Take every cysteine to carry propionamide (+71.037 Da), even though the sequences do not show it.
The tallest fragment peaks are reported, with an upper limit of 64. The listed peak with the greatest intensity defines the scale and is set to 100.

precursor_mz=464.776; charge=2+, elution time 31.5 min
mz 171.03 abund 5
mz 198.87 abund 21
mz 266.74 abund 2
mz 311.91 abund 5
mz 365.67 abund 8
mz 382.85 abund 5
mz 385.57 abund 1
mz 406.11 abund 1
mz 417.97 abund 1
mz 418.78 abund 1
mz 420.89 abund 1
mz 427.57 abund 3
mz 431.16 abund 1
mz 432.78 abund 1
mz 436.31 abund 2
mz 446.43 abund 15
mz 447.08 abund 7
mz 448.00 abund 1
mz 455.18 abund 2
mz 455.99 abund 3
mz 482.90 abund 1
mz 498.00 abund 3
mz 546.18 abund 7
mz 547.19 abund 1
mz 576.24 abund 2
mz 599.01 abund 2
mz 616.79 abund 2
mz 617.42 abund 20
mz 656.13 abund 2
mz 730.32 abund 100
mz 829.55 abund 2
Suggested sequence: VVIADVNAK (confidence 0.99)
Modified residues: none | Calculated mass: 927.5389 Da | Backbone bonds with an ion: 4 of 8 | Protein match: Branched-chain amino acid ABC transporter substrate-binding protein (Defa_08580, A0ABQ0E7C3) | Residues: 52-60 | Protein's organism: Desulfovibrio falkowii | Neutral mass: 927.537 Da | Order taken from the database: V6-K9
Interpreted peaks: {"546.18": "y5", "617.42": "y6", "730.32": "y7", "365.67": "y7²⁺", "198.87": "b2", "311.91": "b3", "382.85": "b4", "498.00": "b5", "171.03": "a2", "547.19": "y5 iso1"}

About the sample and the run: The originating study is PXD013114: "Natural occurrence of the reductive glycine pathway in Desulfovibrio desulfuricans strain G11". Sample organism: Desulfovibrio falkowii. Tests whether Desulfovibrio desulfuricans strain G11 fixes CO2 through the reductive glycine pathway. Label-free proteomes of cells grown autotrophically (H2/CO2/sulphate) were compared with cells grown heterotrophically with added acetate (acetate/H2/CO2/sulphate), in biological replicates; only two heterotrophic runs are in this set. Experimental condition: strain: G11 (DSM 7057); material: cells; medium: heterotrophic (acetate/H2/CO2/sulphate); time: late exponential phase. Protein cleavage by trypsin. Instrument = LTQ Orbitrap; fragmentation = CID. Fragment m/z values are accurate only to about 0.5.